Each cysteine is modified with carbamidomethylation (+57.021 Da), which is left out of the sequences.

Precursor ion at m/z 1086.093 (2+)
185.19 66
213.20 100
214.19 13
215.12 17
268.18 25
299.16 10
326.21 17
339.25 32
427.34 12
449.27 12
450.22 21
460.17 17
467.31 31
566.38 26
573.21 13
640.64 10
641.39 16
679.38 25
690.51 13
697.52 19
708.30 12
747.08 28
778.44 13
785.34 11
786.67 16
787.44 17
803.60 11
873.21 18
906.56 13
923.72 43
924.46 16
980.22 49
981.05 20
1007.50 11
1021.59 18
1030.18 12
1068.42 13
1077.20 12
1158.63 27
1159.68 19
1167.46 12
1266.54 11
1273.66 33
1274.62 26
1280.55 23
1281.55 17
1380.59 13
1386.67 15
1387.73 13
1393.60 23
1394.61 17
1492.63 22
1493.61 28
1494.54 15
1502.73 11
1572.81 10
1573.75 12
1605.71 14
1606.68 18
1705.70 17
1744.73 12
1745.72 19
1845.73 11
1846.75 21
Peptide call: IVITGDADIDHDQVLVQAIK[Label:13C(6)15N(2)], 0.99
Mods: a heavy SILAC label on K20
Cleavages seen: 15 of 19
From protein: Protein 4.1 (EPB41, P11171)
Organism: Homo sapiens
Precursor neutral mass: 2170.171 Da
Stretches of unproven order: I1-V2, G5-D6, A7-D8, I19-K20
Peak annotations: y(2) (268.18), y(3) (339.25), y(4) (467.31), y(5) (566.38), y(6) (679.38), y(7) (778.44), y(8) (906.56), y(9) (1021.59), y(10) (1158.63), y(11) (1273.66), y(12) (1386.67), y(14) (1572.81), y(16) (1744.73), y(16)++ (873.21), y(17)++ (923.72), y(18)++ (980.22), b(2) (213.20), b(3) (326.21), b(4) (427.34), b(8) (785.34), b(13) (1393.60), b(13)++ (697.52), b(14) (1492.63), b(14)++ (747.08), b(15) (1605.71), b(15)++ (803.60), y(4)-H2O (449.27), y(4)-NH3 (450.22), a(2) (185.19), p-H2O++ (1077.20), y(10) isotope (1159.68), y(11) isotope (1274.62), y(12) isotope (1387.73), b(13) isotope (1394.61), y(14) isotope (1573.75)

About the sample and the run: The sample material stems from Homo sapiens. Acquisition was done on Orbitrap Fusion. MS2 resolution: low (0.5 m/z tolerance).